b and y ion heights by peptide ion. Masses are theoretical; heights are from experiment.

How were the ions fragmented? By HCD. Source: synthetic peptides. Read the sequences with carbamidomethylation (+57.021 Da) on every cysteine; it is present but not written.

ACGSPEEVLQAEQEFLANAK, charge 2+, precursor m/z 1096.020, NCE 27
218.150; 34 (y2)
232.075; 30 (b2)
332.193; 30 (y3)
376.129; 35 (b4)
403.230; 38 (y4)
830.335; 52 (b8)
908.460; 100 (y16 2+)
1049.526; 56 (y9)
1071.478; 29 (b10)
1120.563; 70 (y10)
1248.622; 46 (y11)
1361.706; 91 (y12)
1460.774; 33 (y13)
1815.912; 23 (y16)

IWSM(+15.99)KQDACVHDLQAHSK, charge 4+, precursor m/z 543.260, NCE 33
147.113; 92 (y1)
234.145; 37 (y2)
300.171; 29 (b2)
371.204; 22 (y3)
442.241; 16 (y4)
468.238; 47 (y8 2+)
517.773; 8 (y9 2+)
546.267; 21 (y14 3+)
570.299; 22 (y5)
595.279; 28 (y15 3+)
597.788; 13 (y10 2+)
618.281; 28 (b10 2+)
624.289; 100 (y16 3+)
633.306; 43 (y11 2+)
683.383; 29 (y6)
686.316; 72 (y17 3+)
690.820; 35 (y12 2+)
744.324; 12 (b12 2+)
754.849; 31 (y13 2+)
798.410; 58 (y7)
818.897; 43 (y14 2+)
935.469; 36 (y8)

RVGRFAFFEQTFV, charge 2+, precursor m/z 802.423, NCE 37
118.086; 7 (y1)
265.155; 43 (y2)
313.198; 5 (b3)
417.740; 11 (b7 2+)
491.275; 13 (b8 2+)
555.796; 100 (b9 2+)
619.825; 47 (b10 2+)
743.883; 19 (b12 2+)
981.542; 4 (b8)
1110.584; 10 (b9)
1348.668; 5 (y11)
1447.737; 8 (y12)

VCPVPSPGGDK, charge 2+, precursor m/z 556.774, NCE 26
147.113; 1 (y1)
260.106; 53 (b2)
319.161; 1 (y3)
329.164; 2 (y7 2+)
357.159; 2 (b3)
378.698; 1 (y8 2+)
427.224; 17 (y9 2+)
456.228; 4 (b4)
473.235; 5 (y5)
507.240; 11 (y10 2+)
560.267; 1 (y6)
657.320; 40 (y7)
756.389; 2 (y8)
853.441; 100 (y9)

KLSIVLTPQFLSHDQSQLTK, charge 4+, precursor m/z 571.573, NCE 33
147.113; 17 (y1)
242.186; 4 (b2)
248.160; 19 (y2)
329.218; 2 (b3)
361.245; 7 (y3)
378.255; 8 (b7 2+)
442.302; 17 (b4)
478.743; 5 (y8 2+)
489.303; 2 (y4)
510.263; 88 (y13 3+)
522.259; 16 (y9 2+)
541.371; 57 (b5)
543.946; 6 (y14 3+)
576.335; 5 (y5)
578.801; 13 (y10 2+)
652.336; 50 (y11 2+)
654.455; 50 (b6)
704.394; 10 (y6)
716.365; 16 (y12 2+)
755.503; 19 (b7)
764.891; 100 (y13 2+)
815.415; 13 (y14 2+)
819.421; 15 (y7)
956.480; 10 (y8)
1043.512; 16 (y9)
1156.596; 6 (y10)
1303.664; 8 (y11)

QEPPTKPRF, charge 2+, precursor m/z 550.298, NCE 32
166.086; 7 (y1)
258.108; 10 (b2)
322.187; 4 (y2)
355.161; 2 (b3)
373.221; 17 (y6 2+)
419.240; 7 (y3)
421.748; 100 (y7 2+)
547.335; 3 (y4)
648.383; 5 (y5)
745.436; 22 (y6)
842.488; 50 (y7)

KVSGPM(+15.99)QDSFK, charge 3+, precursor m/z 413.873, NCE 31
147.113; 23 (y1)
228.171; 3 (b2)
235.142; 7 (b5 2+)
294.181; 12 (y2)
308.660; 3 (b6 2+)
315.203; 2 (b3)
372.224; 100 (b4)
381.213; 20 (y3)
434.697; 8 (y7 2+)
463.208; 2 (y8 2+)
469.277; 14 (b5)
496.240; 21 (y4)
506.724; 1 (y9 2+)
616.312; 4 (b6)
624.299; 24 (y5)
771.334; 7 (y6)

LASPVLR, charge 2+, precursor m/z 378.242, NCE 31
175.119; 28 (y1)
185.128; 44 (b2)
242.666; 47 (y4 2+)
272.160; 6 (b3)
286.182; 8 (y5 2+)
288.203; 11 (y2)
387.271; 20 (y3)
484.324; 62 (y4)
571.356; 100 (y5)
642.393; 54 (y6)

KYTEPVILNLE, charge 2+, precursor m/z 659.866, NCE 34
148.060; 57 (y1)
261.145; 83 (y2)
292.166; 6 (b2)
310.158; 1 (b5 2+)
359.692; 5 (b6 2+)
375.187; 11 (y3)
393.213; 4 (b3)
416.234; 9 (b7 2+)
472.776; 6 (b8 2+)
488.271; 8 (y4)
522.256; 27 (b4)
529.798; 2 (b9 2+)
586.340; 8 (b10 2+)
619.309; 7 (b5)
718.377; 70 (b6)
797.477; 4 (y7)
831.461; 100 (b7)
926.519; 5 (y8)
944.545; 34 (b8)
1058.588; 48 (b9)
1171.672; 3 (b10)

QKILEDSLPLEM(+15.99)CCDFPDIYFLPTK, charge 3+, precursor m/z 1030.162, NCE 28
147.113; 9 (y1)
248.160; 5 (y2)
345.213; 100 (y3)
370.245; 11 (b3)
458.297; 25 (y4)
547.300; 13 (y9 2+)
605.366; 11 (y5)
727.398; 7 (b6)
768.429; 17 (y6)
787.384; 6 (b13 2+)
814.430; 6 (b7)
881.513; 9 (y7)
927.515; 36 (b8)
1081.486; 49 (y17 2+)
1093.593; 78 (y9)
1137.651; 8 (b10)
1240.661; 19 (y10)
1355.688; 14 (y11)
1515.719; 9 (y12)
1573.760; 6 (b13)
1675.750; 6 (y13)

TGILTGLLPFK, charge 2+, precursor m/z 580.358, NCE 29
147.113; 14 (y1)
159.076; 13 (b2)
272.160; 74 (b3)
294.181; 4 (y2)
385.245; 13 (b4)
391.234; 68 (y3)
486.292; 4 (b5)
504.318; 12 (y4)
543.314; 3 (b6)
617.402; 4 (y5)
656.398; 4 (b7)
674.424; 54 (y6)
775.471; 100 (y7)
888.555; 85 (y8)
1058.661; 6 (y10)